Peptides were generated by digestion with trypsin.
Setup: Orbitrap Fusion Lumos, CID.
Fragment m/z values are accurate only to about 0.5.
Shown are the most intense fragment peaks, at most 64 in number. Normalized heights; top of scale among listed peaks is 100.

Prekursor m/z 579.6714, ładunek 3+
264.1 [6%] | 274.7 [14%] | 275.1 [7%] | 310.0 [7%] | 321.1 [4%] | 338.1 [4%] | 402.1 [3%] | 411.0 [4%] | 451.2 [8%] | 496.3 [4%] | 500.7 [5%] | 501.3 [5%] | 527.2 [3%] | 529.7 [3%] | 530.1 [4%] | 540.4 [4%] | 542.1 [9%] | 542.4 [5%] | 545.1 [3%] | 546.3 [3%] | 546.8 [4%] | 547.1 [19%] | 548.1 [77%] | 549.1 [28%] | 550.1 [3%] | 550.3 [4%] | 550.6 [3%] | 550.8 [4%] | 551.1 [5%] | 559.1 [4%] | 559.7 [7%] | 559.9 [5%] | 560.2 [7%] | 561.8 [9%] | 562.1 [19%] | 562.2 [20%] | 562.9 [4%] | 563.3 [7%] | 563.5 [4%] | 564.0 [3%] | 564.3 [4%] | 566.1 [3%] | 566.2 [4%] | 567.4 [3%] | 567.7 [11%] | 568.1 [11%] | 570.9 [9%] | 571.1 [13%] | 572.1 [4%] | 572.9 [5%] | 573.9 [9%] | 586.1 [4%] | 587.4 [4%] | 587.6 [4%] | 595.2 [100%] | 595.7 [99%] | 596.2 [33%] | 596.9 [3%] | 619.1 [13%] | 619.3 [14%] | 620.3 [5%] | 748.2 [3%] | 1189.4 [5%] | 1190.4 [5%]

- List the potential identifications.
  [TMTpro]-K[Glutaryl]LNESQAPK[TMTpro] [85%]

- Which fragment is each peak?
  {"y1": 451.2, "y2": 548.1, "y3": 619.3, "y8": 1190.4, "y8++": 595.7, "b1": 547.1, "b6++": 559.7, "b7": 1189.4, "b7++": 595.2, "y2++ or b1++": 274.7, "precursor-H2O+++": 573.9, "y2 isotope": 549.1, "y3 isotope": 620.3}